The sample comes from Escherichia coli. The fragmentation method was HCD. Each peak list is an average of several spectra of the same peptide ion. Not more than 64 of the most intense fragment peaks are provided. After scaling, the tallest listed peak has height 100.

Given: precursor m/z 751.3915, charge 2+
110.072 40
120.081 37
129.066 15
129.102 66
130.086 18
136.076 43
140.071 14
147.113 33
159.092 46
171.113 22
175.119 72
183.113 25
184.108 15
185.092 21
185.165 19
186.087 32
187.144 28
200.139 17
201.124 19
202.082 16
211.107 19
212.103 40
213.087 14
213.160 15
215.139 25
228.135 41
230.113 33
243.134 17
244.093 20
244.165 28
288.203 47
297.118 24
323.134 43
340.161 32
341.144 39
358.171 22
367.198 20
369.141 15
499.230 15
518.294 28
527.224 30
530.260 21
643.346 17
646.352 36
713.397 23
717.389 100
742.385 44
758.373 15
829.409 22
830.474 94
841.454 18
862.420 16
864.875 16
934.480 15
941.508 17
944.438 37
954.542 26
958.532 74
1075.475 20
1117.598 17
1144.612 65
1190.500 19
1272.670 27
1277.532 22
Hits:
#1 QTQWQLAQTEIR (99%)
Theoretical neutral mass: 1500.7685 Da
Backbone bonds with an ion: 9 of 11
Order not shown by the fragments: Q1-T2, T9-E10
What each peak is: 175.12 [y1 +R], 288.20 [y2 +I], 518.29 [y4 +TE], 646.35 [y5 +Q], 717.39 [y6 +A], 830.47 [y7 +L], 958.53 [y8 +Q], 1144.61 [y9 +W], 1272.67 [y10 +Q], 230.11 [b2 +QT], 358.17 [b3 +Q], 941.51 [y8-17], 212.10 [b2-18], 213.09 [b2-17], 340.16 [b3-18], 341.14 [b3-17], 527.22 [b4-17], 742.39 [parent-18^2+], 215.14 [internal EI-28], 243.13 [internal EI], 159.09 [imm(W)]